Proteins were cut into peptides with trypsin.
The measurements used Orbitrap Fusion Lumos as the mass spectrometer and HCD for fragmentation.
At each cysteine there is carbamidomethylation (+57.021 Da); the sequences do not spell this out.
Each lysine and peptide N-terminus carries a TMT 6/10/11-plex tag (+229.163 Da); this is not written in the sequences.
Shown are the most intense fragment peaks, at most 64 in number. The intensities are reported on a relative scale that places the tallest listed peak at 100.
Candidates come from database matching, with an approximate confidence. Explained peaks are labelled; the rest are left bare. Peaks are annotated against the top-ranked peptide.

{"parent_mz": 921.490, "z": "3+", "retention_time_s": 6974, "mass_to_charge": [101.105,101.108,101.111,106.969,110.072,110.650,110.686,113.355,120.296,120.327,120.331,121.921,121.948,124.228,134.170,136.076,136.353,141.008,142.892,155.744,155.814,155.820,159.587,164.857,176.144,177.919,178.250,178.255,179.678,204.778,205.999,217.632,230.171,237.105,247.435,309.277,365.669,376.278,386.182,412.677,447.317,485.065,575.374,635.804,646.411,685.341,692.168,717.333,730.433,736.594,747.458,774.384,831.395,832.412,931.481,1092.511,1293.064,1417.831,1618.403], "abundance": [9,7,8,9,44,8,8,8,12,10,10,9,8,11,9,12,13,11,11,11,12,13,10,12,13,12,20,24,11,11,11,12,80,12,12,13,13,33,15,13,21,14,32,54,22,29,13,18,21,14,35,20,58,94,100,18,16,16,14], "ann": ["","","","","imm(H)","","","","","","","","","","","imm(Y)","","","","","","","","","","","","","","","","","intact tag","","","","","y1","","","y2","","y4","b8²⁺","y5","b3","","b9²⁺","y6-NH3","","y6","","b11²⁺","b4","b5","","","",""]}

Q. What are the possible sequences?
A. {"YYEFVHSDYLDQILTAGAAK": "99%"}

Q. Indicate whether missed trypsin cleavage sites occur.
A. It has none.